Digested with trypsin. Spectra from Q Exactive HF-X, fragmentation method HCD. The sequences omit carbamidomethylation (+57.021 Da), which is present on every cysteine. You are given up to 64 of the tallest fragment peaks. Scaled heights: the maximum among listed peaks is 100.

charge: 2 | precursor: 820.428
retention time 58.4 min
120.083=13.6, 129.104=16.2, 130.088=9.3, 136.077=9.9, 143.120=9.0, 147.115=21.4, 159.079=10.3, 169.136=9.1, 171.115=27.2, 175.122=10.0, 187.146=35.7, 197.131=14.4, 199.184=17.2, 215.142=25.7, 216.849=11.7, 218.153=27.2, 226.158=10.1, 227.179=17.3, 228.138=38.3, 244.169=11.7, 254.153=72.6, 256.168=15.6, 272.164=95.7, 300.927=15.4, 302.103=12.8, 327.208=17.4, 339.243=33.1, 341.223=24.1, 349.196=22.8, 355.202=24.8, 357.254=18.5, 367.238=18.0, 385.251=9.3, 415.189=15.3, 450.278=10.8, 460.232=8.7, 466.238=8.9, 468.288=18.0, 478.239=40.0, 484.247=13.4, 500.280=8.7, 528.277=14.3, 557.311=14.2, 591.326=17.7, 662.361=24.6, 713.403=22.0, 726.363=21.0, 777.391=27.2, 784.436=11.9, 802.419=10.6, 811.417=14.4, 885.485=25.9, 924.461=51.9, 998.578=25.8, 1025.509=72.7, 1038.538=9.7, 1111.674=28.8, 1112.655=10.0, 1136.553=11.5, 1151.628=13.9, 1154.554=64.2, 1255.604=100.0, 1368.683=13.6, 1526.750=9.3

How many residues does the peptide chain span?
Residue count: 15.

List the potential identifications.
IGTLTETFDAIEMAK [99%]

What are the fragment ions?
147.115: y(1); 218.153: y(2); 349.196: y(3); 478.239: y(4); 591.326: y(5); 662.361: y(6); 777.391: y(7); 924.461: y(8); 1025.509: y(9); 1154.554: y(10); 1255.604: y(11); 1368.683: y(12); 1526.750: y(14); 171.115: b(2); 272.164: b(3); 385.251: b(4); 129.104: y(1)-H2O; 130.088: y(1)-NH3; 460.232: y(4)-H2O; 1136.553: y(10)-H2O; 726.363: y(13)-H2O++; 254.153: b(3)-H2O; 367.238: b(4)-H2O; 468.288: b(5)-H2O; 143.120: a(2); 244.169: a(3); 357.254: a(4); 811.417: precursor-H2O++; 159.079: GT internal; 187.146: TL-CO internal; 197.131: TL-H2O internal; 215.142: TL internal; 120.083: immonium F

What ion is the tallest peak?
Assignment for m/z 1255.604: y(11), i.e. the last 11 residues (TETFDAIEMAK), charge 1+.

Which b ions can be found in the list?
b2, b3 and b4.